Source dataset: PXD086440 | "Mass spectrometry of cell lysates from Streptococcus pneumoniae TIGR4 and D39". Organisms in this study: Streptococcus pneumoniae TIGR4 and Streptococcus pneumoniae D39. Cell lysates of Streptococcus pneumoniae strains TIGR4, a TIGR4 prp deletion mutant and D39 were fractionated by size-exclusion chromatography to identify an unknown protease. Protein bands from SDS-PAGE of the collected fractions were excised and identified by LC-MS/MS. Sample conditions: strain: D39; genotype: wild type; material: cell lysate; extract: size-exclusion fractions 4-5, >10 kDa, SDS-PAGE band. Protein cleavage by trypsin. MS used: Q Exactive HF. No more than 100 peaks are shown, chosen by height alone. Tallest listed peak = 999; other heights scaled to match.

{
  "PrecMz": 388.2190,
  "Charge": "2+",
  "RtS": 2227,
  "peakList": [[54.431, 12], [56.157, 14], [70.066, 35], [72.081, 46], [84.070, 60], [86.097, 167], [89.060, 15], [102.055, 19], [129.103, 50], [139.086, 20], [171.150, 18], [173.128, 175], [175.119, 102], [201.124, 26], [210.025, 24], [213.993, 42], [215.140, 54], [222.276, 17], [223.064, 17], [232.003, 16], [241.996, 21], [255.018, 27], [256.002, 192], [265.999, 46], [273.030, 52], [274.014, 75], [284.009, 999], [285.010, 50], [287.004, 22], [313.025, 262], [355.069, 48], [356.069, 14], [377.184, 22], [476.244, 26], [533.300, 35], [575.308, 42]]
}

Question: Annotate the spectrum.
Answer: y(1) +R (175.119), y(3) +SD (377.184), y(4) +V (476.244), y(5) +V (575.308), b(2) +SI (201.124), a(2) (173.128), immonium V (72.081), immonium L/I (86.097)

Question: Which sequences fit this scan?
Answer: SIVVSDR
Match probability: 95%
Competing matches: none close

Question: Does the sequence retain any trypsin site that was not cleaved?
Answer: None were missed.

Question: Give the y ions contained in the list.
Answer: y1, y3, y4 and y5.

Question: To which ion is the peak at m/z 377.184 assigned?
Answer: At m/z 377.184: y(3), corresponding to the last 3 residues (SDR), charge 1+.

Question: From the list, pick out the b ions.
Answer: b2.